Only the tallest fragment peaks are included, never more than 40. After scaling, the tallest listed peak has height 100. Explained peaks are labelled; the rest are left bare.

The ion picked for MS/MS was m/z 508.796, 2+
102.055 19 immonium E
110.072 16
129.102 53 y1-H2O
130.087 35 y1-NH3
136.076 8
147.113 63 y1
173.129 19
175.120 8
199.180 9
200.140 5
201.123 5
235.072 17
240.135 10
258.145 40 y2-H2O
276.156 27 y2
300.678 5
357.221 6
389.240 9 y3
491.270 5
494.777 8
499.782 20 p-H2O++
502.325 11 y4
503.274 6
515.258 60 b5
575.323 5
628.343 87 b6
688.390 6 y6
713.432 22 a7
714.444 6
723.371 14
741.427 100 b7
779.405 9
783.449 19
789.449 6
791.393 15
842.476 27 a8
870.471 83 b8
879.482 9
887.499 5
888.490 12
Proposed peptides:
* ATRADILEK (prob. 99%)
Modifications: none; Calculated mass: 1015.5662 Da; Matched intensity: 74%; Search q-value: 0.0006; Observed mass: 1015.577 Da; Order taken from the database: A1-R3, A4-D5

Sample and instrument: The study's record names Nitratidesulfovibrio vulgaris str. Hildenborough and Methanococcus maripaludis S2. Conditions of this sample: treatment: monoculture; material: whole cells; medium: CCMA medium, anaerobic, 37 °C; time: stationary phase. Digest: trypsin. Spectra were acquired by HCD fragmentation; the instrument was Orbitrap Exploris 480.